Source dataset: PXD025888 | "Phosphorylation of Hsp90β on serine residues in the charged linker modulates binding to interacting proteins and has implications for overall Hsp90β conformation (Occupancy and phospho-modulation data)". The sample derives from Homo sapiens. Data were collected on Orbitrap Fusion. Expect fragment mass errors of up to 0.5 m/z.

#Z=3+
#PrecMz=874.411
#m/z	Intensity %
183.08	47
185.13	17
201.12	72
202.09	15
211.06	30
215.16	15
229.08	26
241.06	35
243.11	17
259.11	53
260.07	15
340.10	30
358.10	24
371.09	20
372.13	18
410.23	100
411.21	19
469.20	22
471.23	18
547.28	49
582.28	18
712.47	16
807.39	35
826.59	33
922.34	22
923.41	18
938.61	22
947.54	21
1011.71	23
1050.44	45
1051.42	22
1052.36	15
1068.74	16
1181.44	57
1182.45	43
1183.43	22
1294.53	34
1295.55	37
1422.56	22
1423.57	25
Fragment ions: 185.13 (y1 +R(+10)); 410.23 (y3 +PQ); 547.28 (y4 +H); 807.39 (y6 +ME); 922.34 (y7 +D); 1050.44 (y8 +Q); 1181.44 (y9 +M); 1294.53 (y10 +L); 1422.56 (y11 +Q); 826.59 (y13²⁺ +TQ); 1011.71 (y16²⁺ +EQL); 229.08 (b2 +EV); 358.10 (b3 +E); 211.06 (b2-H2O); 340.10 (b3-H2O); 469.20 (b4-H2O); 201.12 (a2); 411.21 (y3+i); 1051.42 (y8+i); 1182.45 (y9+i)
Leading candidate: EVEELEQLTQQLMQDMEHPQR(+10), 99%
Formula: C102[13C]6H175N27[15N]4O40S2
Theoretical neutral mass: 2620.2137 Da
Cleavages seen: 13 of 20
Protein's organism: Homo sapiens
Order not shown by the fragments: E1-V2, E4-L5, E6-L8, T9-Q10, M16-E17, P19-Q20